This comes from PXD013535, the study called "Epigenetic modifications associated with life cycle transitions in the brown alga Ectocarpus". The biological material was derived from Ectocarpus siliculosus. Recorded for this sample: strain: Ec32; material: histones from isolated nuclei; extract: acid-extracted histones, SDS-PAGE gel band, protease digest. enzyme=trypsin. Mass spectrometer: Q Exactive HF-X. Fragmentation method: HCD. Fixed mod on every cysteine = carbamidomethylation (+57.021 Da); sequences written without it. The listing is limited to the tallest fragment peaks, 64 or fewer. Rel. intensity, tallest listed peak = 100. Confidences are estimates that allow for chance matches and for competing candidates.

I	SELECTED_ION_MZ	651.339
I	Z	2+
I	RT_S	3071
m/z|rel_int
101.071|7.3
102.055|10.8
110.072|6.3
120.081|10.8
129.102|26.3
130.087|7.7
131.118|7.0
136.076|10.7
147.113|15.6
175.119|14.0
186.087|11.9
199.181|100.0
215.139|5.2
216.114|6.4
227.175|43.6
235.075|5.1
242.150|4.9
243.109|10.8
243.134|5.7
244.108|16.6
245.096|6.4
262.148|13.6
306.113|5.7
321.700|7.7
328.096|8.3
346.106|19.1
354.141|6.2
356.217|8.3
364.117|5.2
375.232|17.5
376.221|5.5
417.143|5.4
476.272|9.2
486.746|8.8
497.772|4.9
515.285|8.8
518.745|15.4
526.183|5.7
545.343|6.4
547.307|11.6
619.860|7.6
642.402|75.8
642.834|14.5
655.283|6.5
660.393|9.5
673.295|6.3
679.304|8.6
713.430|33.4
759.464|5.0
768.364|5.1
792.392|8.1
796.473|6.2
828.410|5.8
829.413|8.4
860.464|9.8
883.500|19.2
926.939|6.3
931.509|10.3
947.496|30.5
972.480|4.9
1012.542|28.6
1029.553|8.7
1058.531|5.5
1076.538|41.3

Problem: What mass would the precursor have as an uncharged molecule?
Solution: It is 1300.663 Da, since (m/z − 1.00728) × 2 gives that value.

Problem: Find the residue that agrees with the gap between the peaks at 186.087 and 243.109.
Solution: Gap of 57.022 observed, consistent with residue mass 57.021 for glycine (G).

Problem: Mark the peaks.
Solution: y1 at 147.11, y4 at 476.27, y5 at 547.31, y6 at 660.39, y7 at 759.46, y9 at 931.51, b2 at 186.09, b3 at 243.11, y1-H2O at 129.10, y1-NH3 at 130.09, b4-NH3 at 354.14, a1 at 101.07

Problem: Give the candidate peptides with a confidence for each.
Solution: QGGQGDVLATLDK 0.99
Likely also present: LIESM[+15.9949]APGIISR [z=2] - y1 at 175.12, b2 at 227.18, b3 at 356.22, y3 at 375.23, y5 at 545.34, y7 at 713.43, y8 at 860.46, y9 at 947.50, y10 at 1076.54